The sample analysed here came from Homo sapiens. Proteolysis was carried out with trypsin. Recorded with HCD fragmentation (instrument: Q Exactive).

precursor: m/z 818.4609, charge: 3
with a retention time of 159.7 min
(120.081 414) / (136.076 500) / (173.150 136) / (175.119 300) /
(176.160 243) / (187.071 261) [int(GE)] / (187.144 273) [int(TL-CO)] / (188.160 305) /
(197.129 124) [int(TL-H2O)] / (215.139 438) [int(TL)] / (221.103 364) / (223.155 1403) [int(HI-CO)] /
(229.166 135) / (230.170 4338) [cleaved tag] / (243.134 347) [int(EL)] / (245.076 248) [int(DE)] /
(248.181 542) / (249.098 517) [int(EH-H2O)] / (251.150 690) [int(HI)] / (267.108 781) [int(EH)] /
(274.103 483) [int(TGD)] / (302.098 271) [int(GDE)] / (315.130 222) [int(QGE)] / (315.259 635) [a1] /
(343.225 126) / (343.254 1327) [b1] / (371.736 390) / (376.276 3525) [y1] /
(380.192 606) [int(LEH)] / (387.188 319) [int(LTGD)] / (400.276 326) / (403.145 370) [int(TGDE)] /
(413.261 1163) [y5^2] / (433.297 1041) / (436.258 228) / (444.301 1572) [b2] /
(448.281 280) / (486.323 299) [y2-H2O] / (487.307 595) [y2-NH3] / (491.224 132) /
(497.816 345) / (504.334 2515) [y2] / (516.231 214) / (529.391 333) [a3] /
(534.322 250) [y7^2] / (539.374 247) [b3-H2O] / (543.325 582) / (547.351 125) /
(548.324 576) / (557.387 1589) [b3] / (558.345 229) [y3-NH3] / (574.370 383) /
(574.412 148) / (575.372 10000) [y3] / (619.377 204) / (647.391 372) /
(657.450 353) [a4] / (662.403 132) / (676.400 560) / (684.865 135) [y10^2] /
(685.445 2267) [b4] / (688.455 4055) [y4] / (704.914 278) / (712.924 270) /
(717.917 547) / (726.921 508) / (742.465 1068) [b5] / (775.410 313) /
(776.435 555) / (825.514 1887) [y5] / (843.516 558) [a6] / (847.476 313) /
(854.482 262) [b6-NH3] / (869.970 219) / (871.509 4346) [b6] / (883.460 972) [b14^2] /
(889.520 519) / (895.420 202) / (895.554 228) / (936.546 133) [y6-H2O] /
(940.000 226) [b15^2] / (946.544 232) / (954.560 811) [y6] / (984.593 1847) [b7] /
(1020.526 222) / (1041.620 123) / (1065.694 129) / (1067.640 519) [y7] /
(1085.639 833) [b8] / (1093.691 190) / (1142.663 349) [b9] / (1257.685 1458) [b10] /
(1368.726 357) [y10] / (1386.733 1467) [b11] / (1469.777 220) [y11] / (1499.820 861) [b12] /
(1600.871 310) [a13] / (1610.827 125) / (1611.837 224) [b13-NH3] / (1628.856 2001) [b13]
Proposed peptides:
1) [TMT6plex]-LTLQGELTGDELEHIAQK[TMT6plex] [99%]
Molecular formula: C102[13C]8H183N25[15N]2O35
Theoretical neutral mass: 2452.3579 Da
Precursor mass error: +1.2 ppm
Backbone bonds with an ion: 17 of 17
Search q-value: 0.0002
Precursor neutral mass: 2452.361 Da
Order taken from the database: none